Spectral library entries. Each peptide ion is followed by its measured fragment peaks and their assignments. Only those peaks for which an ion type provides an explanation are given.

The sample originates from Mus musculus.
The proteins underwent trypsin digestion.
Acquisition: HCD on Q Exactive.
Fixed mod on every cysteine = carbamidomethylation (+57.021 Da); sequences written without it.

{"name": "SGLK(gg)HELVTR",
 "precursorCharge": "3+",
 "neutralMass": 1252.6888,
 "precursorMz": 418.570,
 "productMz": [102.055, 110.071, 117.066, 143.118, 145.061, 158.092, 171.112, 175.118, 258.144, 267.109, 276.166, 319.174, 356.229, 370.549, 375.235, 377.715, 389.558, 488.320, 498.781, 555.324, 583.836, 617.363, 754.419],
 "h": [24.6, 35.2, 39.2, 18.4, 55.4, 9.9, 4.8, 56.9, 8.8, 5.2, 41.1, 8.3, 7.5, 46.2, 100.0, 42.3, 7.4, 77.9, 46.1, 92.1, 51.3, 82.3, 86.1],
 "ann": ["Imm-E", "Imm-H", "a2", "int(GL-CO)", "b2", "y1-NH3", "int(GL)", "y1", "b3", "int(HE)", "y2", "b5++", "int(LK(gg))", "y8+++", "y3", "y6++", "y9+++", "y4", "y7++", "y8++", "y9++", "y5", "y6"]}
Reliability: almost certain

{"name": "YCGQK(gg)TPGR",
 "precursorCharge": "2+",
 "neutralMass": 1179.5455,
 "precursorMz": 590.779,
 "productMz": [136.076, 175.119, 296.107, 324.101, 329.192, 430.240, 509.242, 672.375, 800.427, 857.455, 1017.480],
 "h": [64.7, 6.8, 14.8, 27.0, 60.2, 36.3, 26.4, 32.5, 14.5, 100.0, 21.1],
 "ann": ["Imm-Y", "y1", "a2", "b2", "y3", "y4", "y8++", "y5", "y6", "y7", "y8"]}
Reliability: almost certain